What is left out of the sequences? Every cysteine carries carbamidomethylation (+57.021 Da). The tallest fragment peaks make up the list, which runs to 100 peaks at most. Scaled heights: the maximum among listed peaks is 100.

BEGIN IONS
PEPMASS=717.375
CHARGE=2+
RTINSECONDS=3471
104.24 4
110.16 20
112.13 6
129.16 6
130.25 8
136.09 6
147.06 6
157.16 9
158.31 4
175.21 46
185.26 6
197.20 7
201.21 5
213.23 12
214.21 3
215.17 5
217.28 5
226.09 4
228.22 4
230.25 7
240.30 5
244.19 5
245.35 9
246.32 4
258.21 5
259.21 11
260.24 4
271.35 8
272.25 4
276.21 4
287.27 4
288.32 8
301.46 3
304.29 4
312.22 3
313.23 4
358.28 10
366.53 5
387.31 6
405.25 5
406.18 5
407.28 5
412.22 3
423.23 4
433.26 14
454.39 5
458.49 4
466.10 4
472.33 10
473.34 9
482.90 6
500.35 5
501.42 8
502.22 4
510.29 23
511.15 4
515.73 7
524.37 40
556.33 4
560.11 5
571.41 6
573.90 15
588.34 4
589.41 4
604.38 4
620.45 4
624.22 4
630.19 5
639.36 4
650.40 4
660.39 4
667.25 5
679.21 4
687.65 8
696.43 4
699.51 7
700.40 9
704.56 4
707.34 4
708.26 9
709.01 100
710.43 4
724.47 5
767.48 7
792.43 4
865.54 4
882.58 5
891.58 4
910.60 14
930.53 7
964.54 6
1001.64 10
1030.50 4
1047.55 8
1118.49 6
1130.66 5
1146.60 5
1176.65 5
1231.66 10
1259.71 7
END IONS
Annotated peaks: 175.21 = y1, 524.37 = y4, 110.16 = imm H, 573.90 = b9^2, 433.26 = b3, 910.60 = b7, 1001.64 = y8, 157.16 = y1-18, 708.26 = precursor-18^2, 288.32 = y2, 271.35 = y2-17, 1047.55 = b8, 930.53 = y7, 767.48 = y6, 387.31 = y3, 136.09 = imm Y, 129.16 = a1, 1130.66 = y9, 405.25 = a3, 1146.60 = b9, 724.47 = b6, 710.43 = y5, 1030.50 = b8-17, 287.27 = b2-17, 304.29 = b2, 707.34 = b6-17, 276.21 = a2, 650.40 = b5-17, 696.43 = a6
Rank 1: RFEAYGWHVIR
P(correct): 99%
Elemental formula: C68H96N20O15 | Bonds covered: 9 of 10 | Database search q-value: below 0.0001

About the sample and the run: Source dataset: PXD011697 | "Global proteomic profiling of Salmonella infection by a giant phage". The sample is from Salmonella phage SPN3US. The proteins had been digested by trypsin. The instrument was Orbitrap Fusion Lumos. Fragment m/z values are accurate only to about 0.5.